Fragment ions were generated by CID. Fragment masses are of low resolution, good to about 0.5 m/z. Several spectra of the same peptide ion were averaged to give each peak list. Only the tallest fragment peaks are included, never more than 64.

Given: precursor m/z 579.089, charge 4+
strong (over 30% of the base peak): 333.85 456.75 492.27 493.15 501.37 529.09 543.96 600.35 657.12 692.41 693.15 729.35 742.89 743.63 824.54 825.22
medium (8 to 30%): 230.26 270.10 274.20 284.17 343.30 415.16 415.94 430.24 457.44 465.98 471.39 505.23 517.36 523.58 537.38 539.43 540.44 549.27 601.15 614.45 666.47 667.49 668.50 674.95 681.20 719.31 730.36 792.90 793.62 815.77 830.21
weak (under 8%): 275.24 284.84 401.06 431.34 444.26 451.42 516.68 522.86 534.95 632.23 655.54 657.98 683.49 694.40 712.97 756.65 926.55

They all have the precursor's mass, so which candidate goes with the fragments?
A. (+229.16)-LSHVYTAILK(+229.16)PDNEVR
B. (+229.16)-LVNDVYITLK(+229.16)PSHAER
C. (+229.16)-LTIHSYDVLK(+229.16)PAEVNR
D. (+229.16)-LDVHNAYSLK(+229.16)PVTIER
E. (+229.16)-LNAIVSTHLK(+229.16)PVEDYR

A, i.e. (+229.16)-LSHVYTAILK(+229.16)PDNEVR.

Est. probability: 0.99
Ion assignments:
274.20,y2
284.17,b3++
333.85,b4++
343.30,b1
430.24,b2
431.34,b2 M+1
465.98,b6++
501.37,b7++
517.36,y4
529.09,b10+++
539.43,a3
543.96,y7++
600.35,y8++
614.45,b9++ or y5-H2O
632.23,y5
657.12,y9++
666.47,b4
667.49,b4 M+1
683.49,y10-H2O++
692.41,y10++
729.35,y6
730.36,y6 M+1
742.89,y11++
792.90,b10++
824.54,y12++